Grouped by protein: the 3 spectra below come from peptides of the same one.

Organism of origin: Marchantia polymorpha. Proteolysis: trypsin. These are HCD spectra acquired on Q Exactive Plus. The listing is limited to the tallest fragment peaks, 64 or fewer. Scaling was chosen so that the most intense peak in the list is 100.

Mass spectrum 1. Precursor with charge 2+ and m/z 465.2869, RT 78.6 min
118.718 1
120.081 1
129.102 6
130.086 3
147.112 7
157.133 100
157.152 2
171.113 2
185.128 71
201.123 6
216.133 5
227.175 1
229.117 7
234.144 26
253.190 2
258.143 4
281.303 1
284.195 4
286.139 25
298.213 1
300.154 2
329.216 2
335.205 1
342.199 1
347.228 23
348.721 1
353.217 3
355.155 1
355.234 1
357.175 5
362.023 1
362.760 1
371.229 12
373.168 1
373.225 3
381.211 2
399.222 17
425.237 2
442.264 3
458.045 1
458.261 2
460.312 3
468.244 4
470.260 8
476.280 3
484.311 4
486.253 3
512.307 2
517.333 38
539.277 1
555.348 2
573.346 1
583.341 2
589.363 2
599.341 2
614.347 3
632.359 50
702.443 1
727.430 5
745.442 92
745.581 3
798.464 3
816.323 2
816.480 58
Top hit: LALDGLLSK (confident, 99%)
Ion assignments:
mz,ion
129.102,y1-H2O
130.086,y1-NH3
147.112,y1
157.133,a2
171.113,internal GL
185.128,b2
201.123,internal LS
216.133,y2-H2O
227.175,internal LL
229.117,internal LD
234.144,y2
284.195,internal GLL
286.139,internal LDG
298.213,b3
300.154,internal ALD
329.216,y3-H2O
347.228,y3
357.175,internal ALDG
371.229,internal GLLS
373.225,y7(2+)
399.222,internal LDGL
442.264,a5
460.312,y4
470.260,b5
517.333,y5
555.348,a6
583.341,b6
614.347,y6-H2O
632.359,y6
727.430,y7-H2O
745.442,y7
798.464,y8-H2O
816.480,y8

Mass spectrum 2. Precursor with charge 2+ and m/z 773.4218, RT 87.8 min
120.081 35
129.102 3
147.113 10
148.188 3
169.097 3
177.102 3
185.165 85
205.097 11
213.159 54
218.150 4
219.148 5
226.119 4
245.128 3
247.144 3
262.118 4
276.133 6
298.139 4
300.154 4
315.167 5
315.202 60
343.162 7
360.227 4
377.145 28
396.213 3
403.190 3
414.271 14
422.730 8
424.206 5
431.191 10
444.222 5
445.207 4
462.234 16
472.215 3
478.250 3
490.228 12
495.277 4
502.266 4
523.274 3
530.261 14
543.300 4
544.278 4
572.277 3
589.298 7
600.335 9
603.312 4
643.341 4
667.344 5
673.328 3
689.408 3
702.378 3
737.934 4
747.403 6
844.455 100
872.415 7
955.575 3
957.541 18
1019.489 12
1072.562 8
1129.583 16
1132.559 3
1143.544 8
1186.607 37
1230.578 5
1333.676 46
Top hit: LVFGGDLPFGEVPAK (confident, 99%)
Ion assignments:
mz,ion
120.081,immonium F
129.102,y1-H2O
147.113,y1
169.097,internal PA
177.102,internal FG-CO
185.165,a2
205.097,internal FG
213.159,b2
218.150,y2
219.148,internal VF-CO
245.128,internal PF
247.144,internal VF
262.118,internal FGG
315.202,y3
343.162,internal GGDL
360.227,b3
377.145,internal FGGD
414.271,y4
422.730,y8(2+)
431.191,internal PFGE
530.261,internal PFGEV
589.298,b6
600.335,y6
667.344,y13(2+)
702.378,b7
747.403,y7
844.455,y8
957.541,y9
1072.562,y10
1129.583,y11
1132.559,b11
1186.607,y12
1333.676,y13

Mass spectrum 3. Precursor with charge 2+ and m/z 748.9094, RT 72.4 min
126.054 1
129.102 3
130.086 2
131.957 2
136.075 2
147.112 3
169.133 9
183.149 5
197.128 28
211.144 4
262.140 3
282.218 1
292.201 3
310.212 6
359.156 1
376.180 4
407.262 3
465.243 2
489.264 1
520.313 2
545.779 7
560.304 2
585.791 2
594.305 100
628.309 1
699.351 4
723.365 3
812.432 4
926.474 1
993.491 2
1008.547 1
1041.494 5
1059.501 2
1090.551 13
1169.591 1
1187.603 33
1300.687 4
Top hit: VPIPPGNVYAINDK (confident, 99%)
Ion assignments:
mz,ion
129.102,y1-H2O
130.086,y1-NH3
136.075,immonium Y
147.112,y1
169.133,a2
183.149,internal PI-CO
197.128,b2
211.144,internal PI
262.140,y2
282.218,a3
292.201,b3-H2O
310.212,b3
359.156,y3-NH3
376.180,y3
407.262,b4
465.243,internal PPGNV
489.264,y4
545.779,y10(2+)
560.304,y5
585.791,y11-NH3(2+)
594.305,y11(2+)
628.309,internal PPGNVY
723.365,y6
993.491,y9
1008.547,b10
1090.551,y10
1169.591,y11-H2O
1187.603,y11
1300.687,y12

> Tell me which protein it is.
6-phosphogluconolactonase (AXG93_1881s1220, A0A176W5F0).

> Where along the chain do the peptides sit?
LALDGLLSK (173-181), VPIPPGNVYAINDK (182-195), LVFGGDLPFGEVPAK (301-315).

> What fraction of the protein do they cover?
The covered part amounts to 38 of 336 residues (11%).